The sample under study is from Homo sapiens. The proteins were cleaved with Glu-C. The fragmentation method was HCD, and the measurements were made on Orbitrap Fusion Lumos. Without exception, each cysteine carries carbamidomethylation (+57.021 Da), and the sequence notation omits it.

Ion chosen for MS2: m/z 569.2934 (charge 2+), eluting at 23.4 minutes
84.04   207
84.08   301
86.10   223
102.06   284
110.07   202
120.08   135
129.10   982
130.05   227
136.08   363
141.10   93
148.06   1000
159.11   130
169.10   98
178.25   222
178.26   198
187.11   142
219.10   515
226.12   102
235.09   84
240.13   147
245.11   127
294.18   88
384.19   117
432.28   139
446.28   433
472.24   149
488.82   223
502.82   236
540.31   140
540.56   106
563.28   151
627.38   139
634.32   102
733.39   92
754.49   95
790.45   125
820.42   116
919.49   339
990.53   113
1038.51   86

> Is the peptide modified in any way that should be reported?
No modification to report.

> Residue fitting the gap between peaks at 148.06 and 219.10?
The observed gap, 71.04, agrees with the residue mass of alanine (A), 71.04.

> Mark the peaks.
148.06,y(1) +E
219.10,y(2) +A
1038.51,y(10)
187.11,b(2) +VS
627.38,b(7)
790.45,b(8) +Y
919.49,b(9) +E
990.53,b(10) +A
130.05,y(1)-H2O
169.10,b(2)-H2O
226.12,b(3)-H2O
159.11,a(2)
84.04,imm E-H2O
84.08,imm K-NH3
86.10,imm L/I
102.06,imm E
136.08,imm Y

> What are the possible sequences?
VSGIKAAYEAE
Conf.: 99%

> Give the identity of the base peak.
m/z 148.06 is assigned as y(1), that is, the last residue (E), charge 1+.

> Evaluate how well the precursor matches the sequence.
Expected m/z 569.2930; deviation +0.8 ppm.

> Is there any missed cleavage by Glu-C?
Cleavage was missed after E9, for a total of 1.

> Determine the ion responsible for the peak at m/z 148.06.
At m/z 148.06 the ion is y(1), which denotes the last residue (E), charge 1+.